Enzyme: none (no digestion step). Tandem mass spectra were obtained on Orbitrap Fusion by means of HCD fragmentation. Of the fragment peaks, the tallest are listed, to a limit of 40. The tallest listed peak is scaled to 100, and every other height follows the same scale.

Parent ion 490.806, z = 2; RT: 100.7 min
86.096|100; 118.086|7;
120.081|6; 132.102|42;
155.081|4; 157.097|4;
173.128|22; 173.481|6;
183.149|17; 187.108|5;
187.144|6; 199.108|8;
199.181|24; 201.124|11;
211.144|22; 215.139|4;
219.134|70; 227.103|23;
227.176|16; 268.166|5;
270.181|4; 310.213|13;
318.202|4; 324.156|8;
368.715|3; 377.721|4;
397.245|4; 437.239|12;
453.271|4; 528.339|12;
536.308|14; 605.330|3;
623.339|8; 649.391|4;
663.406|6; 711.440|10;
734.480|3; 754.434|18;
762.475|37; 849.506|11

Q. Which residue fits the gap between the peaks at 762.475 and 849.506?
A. The peaks are 87.031 apart, matching serine (S) with residue mass 87.032.

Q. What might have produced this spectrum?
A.
1. LLPEPLVSI, probability 0.99

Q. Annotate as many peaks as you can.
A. {"Imm-L/I": 86.096, "y1+": 132.102, "int(LP-CO)": 183.149, "int(VS)": 187.108, "int(PE-CO)": 199.108, "a2+": 199.181, "y2-H2O+": 201.124, "int(LP)": 211.144, "y2+": 219.134, "int(PE)": 227.103, "b2+": 227.176, "int(PLV)": 310.213, "y3+": 318.202, "int(PEP)": 324.156, "int(PLVS)": 397.245, "int(LPEP)": 437.239, "b4+": 453.271, "y5+": 528.339, "int(PEPLV)": 536.308, "int(PEPLVS)": 623.339, "b6+": 663.406, "a7+": 734.480, "y7+": 754.434, "b7+": 762.475, "b8+": 849.506}

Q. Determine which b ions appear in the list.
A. b2, b4, b6, b7 and b8.

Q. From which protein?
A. Espin-like protein (ESPNL, Q6ZVH7), residues 540 to 548.

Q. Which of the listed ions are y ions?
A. y1, y2, y3, y5 and y7.

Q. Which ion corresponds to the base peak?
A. m/z 86.096 is labelled Imm-L/I, which refers to the immonium ion of leucine or isoleucine.